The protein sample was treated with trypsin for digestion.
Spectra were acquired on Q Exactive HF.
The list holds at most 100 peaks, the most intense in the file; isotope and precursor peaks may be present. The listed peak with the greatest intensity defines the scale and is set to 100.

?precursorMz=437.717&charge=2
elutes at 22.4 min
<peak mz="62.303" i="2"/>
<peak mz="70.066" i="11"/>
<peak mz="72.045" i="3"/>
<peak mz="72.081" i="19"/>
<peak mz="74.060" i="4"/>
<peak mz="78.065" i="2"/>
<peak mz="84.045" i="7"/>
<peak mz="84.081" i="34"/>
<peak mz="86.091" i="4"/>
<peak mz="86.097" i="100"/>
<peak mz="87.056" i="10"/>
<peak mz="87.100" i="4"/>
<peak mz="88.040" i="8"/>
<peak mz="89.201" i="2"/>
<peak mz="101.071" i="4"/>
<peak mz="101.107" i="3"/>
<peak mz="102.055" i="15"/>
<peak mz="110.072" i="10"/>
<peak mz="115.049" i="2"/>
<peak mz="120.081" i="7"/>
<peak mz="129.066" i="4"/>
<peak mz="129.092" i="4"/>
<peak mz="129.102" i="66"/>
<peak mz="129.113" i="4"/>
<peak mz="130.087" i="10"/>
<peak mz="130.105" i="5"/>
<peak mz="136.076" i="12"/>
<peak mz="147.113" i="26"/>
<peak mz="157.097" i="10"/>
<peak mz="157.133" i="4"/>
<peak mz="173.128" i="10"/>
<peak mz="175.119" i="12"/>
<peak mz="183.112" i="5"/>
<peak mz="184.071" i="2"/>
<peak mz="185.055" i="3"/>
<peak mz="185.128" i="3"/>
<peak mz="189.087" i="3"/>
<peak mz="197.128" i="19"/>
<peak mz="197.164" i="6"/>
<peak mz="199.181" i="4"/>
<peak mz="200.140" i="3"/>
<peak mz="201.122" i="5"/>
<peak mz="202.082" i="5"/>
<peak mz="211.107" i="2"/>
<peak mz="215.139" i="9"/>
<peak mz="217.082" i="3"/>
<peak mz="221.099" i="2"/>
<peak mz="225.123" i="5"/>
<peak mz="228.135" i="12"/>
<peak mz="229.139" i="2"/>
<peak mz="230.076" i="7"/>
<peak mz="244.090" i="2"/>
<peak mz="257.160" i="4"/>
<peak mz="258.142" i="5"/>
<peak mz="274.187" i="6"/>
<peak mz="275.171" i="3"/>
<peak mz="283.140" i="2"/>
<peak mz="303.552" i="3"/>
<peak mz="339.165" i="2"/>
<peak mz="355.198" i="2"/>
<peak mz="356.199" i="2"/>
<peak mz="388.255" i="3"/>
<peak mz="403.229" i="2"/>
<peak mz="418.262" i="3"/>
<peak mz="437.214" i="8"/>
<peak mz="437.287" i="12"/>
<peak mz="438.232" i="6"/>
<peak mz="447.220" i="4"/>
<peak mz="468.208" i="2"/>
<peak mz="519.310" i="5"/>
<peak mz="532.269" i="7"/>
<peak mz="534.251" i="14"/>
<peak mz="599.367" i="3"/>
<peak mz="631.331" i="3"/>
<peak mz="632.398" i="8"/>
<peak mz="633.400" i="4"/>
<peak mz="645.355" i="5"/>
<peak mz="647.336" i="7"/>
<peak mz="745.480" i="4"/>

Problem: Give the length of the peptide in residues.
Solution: Residue count: 7.

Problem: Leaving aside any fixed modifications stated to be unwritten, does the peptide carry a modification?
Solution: Negative.

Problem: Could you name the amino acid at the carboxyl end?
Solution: R (arginine).

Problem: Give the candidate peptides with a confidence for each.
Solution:
1) NDLEEVR, probability 0.98

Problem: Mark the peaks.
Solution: 86.097 is immonium L/I; 72.081 is immonium V; 102.055 is immonium E; 175.119 is y1; 87.056 is a1; 88.040 is immonium D; 84.045 is immonium E-H2O; 230.076 is b2; 532.269 is y4; 274.187 is y2; 645.355 is y5; 202.082 is a2; 129.113 is immonium R; 87.100 is immonium L/I isotope; 257.160 is y2-NH3; 403.229 is y3

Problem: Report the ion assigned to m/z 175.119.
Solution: m/z 175.119 is identified as y1, representing the last residue (R), charge 1+.

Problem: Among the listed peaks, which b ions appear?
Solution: b2.

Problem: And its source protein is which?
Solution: Protein phosphatase 1 regulatory subunit 16A (PPP1R16A, A0AAA9U0L6), residues 156 to 162.